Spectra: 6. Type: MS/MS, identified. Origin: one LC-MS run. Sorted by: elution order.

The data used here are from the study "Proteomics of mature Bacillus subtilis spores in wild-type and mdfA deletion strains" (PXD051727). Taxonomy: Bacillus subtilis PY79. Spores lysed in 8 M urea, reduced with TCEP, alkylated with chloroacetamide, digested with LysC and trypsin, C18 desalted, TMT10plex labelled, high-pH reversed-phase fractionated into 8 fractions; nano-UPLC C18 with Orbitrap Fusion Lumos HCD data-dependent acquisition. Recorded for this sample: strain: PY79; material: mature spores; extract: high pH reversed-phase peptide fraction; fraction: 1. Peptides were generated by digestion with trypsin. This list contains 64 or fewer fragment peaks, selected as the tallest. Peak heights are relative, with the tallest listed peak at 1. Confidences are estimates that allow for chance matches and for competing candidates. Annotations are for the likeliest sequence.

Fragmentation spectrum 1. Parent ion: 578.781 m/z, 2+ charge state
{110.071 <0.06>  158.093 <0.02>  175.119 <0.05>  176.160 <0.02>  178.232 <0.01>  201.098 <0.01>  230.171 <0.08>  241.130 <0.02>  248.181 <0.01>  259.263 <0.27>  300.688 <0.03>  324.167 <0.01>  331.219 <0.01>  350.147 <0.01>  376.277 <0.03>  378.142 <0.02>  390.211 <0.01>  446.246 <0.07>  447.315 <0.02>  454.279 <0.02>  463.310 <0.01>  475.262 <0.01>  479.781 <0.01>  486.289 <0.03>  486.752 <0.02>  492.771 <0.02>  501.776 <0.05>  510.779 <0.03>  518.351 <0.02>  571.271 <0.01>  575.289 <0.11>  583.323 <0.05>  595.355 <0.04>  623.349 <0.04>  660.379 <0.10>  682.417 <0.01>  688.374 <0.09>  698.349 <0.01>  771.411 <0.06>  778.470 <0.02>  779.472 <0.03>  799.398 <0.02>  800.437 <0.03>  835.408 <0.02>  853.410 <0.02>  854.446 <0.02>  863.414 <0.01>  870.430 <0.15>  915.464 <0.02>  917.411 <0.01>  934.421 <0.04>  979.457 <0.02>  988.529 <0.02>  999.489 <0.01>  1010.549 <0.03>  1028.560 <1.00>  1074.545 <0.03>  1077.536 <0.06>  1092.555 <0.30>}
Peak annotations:
ion	m/z
y1	175.119
b1	331.219
b2	446.246
b3	575.289
b4	688.374
b5	835.408
y1-NH3	158.093
b5-CH4SO	771.411
a4	660.379
cleaved tag	230.171
First choice: (+229.16)-TDEIM(+15.99)M(+15.99)R, probability 0.90
Formula: C43[13C]4H82N11[15N]O17S2

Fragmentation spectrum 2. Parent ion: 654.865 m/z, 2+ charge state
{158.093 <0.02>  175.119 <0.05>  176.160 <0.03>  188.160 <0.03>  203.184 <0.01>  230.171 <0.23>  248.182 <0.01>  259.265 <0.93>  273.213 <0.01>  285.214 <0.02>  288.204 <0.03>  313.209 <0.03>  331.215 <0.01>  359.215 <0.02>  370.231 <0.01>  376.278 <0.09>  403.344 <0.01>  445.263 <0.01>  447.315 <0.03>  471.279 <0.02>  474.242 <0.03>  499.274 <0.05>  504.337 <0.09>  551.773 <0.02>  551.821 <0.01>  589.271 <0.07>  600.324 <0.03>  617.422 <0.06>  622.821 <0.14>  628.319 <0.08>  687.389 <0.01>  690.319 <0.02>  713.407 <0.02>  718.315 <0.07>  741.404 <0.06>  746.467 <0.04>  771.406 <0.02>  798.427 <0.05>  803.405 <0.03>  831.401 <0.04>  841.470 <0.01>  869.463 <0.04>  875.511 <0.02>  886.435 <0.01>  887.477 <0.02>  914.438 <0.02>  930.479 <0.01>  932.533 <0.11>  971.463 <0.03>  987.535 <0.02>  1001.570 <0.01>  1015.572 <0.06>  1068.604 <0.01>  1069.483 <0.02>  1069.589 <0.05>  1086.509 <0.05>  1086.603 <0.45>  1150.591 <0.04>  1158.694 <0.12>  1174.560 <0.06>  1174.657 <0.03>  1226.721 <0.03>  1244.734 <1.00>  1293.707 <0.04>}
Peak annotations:
ion	m/z
y1	376.278
y2	447.315
y3	504.337
y4	617.422
y5	746.467
y6	875.511
y7	932.533
b2-CH4SO	370.231
b3-CH4SO	499.274
b4-CH4SO	628.319
b5-CH4SO	741.404
b6-CH4SO	798.427
b7-CH4SO	869.463
cleaved tag	230.171
First choice: (+229.16)-M(+15.99)GEELGAK(+229.16), probability 0.90
Formula: C50[13C]8H99N11[15N]2O18S

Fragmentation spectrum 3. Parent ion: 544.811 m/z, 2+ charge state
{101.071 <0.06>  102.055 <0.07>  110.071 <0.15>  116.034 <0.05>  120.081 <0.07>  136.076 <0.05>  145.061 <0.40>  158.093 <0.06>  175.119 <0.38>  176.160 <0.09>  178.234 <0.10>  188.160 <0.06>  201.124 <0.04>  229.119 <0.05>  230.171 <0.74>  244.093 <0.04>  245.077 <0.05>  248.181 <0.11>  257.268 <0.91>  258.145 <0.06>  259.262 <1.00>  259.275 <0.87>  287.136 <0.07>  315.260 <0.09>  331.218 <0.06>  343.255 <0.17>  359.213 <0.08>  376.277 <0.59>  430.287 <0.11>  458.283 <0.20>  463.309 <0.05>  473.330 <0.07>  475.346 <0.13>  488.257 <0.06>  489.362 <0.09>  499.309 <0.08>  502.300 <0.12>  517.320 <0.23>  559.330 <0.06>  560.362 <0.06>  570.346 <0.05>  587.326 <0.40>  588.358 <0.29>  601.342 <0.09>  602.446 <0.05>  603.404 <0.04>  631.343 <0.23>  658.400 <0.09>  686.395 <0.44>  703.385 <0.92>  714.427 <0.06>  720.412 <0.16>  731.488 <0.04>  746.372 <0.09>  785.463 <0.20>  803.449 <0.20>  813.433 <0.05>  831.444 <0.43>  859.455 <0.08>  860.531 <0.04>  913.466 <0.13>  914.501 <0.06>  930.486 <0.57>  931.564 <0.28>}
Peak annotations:
ion	m/z
y1	175.119
y4	502.300
y5	631.343
y6	746.372
b1	343.255
b2	458.283
b3	587.326
b4	686.395
b5	785.463
b6	914.501
y1-NH3	158.093
y2-NH3	287.136
a1	315.260
a2	430.287
a3	559.330
a4	658.400
Imm-E	102.055
cleaved tag	230.171
First choice: (+229.16)-LDEVVER, probability 0.99
Formula: C44[13C]4H82N11[15N]O16

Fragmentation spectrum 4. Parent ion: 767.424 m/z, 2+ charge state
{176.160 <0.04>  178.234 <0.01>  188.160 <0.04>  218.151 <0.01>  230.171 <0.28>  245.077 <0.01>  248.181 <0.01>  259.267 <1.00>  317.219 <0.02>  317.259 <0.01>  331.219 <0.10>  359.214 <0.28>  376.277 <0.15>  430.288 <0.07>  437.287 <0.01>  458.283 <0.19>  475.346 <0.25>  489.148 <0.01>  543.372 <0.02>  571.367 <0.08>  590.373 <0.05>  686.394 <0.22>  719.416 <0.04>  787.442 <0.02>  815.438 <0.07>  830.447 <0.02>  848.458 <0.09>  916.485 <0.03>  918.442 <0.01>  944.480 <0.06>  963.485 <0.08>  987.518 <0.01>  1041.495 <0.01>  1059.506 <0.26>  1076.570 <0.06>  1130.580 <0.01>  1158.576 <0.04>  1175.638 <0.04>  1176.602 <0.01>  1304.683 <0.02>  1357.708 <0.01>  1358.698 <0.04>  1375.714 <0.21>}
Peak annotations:
ion	m/z
y1	376.277
y2	475.346
y3	590.373
y4	719.416
y5	848.458
y6	963.485
y7	1076.570
y8	1175.638
b1	359.214
b2	458.283
b3	571.367
b4	686.394
b5	815.438
b6	944.480
b7	1059.506
b8	1158.576
y5-H2O	830.447
b7-H2O	1041.495
a1	331.219
a2	430.288
a3	543.372
a5	787.442
a6	916.485
a8	1130.580
DE internal	245.077
DEED internal	489.148
cleaved tag	230.171
First choice: (+229.16)-EVIDEEDVK(+229.16), probability 0.99
Formula: C61[13C]8H114N12[15N]2O24

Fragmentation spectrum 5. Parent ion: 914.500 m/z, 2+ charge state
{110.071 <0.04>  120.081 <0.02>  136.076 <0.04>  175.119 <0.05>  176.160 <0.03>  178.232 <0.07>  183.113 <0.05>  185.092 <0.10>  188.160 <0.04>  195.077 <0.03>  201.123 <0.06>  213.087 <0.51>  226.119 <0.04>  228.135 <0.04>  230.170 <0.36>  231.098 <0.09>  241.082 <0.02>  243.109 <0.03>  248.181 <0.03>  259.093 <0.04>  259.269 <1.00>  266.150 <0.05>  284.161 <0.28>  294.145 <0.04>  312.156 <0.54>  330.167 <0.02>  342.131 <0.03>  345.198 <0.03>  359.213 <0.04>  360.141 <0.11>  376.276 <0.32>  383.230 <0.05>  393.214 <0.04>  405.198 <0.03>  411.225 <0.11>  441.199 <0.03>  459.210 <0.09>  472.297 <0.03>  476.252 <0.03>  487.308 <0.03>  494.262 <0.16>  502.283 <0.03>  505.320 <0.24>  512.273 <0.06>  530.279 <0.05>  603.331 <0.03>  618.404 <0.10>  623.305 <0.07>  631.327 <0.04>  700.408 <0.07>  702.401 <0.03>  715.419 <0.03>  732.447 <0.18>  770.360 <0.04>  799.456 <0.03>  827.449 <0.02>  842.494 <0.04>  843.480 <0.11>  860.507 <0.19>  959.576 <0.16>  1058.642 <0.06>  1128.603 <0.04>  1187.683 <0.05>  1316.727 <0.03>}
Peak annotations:
ion	m/z
y1	175.119
y10	1128.603
b1	359.213
b2	472.297
b4	700.408
cleaved tag	230.170
First choice: (+229.16)-ELLDQLENAGVEIR, probability 0.90
Formula: C76[13C]4H135N20[15N]O27

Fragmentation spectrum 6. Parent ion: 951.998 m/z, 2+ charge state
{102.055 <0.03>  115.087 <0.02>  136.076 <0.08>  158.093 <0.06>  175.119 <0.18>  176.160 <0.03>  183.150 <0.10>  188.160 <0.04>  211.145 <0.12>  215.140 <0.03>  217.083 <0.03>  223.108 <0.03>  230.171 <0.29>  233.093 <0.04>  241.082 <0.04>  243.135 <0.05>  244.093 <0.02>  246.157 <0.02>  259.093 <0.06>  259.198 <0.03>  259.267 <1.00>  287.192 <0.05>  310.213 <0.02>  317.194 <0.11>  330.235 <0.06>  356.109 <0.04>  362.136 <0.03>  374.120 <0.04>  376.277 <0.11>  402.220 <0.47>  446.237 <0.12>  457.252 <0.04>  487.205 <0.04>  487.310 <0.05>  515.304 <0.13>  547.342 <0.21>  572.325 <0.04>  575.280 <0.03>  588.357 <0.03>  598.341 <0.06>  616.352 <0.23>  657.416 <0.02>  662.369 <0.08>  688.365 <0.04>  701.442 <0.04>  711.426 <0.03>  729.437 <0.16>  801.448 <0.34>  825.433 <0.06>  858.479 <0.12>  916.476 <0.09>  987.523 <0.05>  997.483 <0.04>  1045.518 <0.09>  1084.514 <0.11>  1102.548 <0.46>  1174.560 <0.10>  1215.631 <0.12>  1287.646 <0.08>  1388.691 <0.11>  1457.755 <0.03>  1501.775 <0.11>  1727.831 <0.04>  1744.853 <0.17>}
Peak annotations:
ion	m/z
y1	175.119
y2	246.157
y3	317.194
y4	446.237
y5	575.280
y6	688.365
y7	801.448
y8	916.476
y9	1045.518
y10	1174.560
y11	1287.646
y12	1388.691
y13	1501.775
b1	287.192
b2	402.220
b3	515.304
b4	616.352
b5	729.437
b6	858.479
b7	987.523
b8	1102.548
b9	1215.631
b11	1457.755
y1-NH3	158.093
b4-H2O	598.341
b5-H2O	711.426
a1	259.198
a3	487.310
a4	588.357
a5	701.442
IT internal	215.140
EE-H2O internal	241.082
IE internal	243.135
EE internal	259.093
EED-H2O internal	356.109
EED internal	374.120
IEED internal	487.205
Imm-E	102.055
cleaved tag	230.171
First choice: (+229.16)-GDITIEEDLIEEAAR, probability 0.99
Formula: C78[13C]4H136N19[15N]O31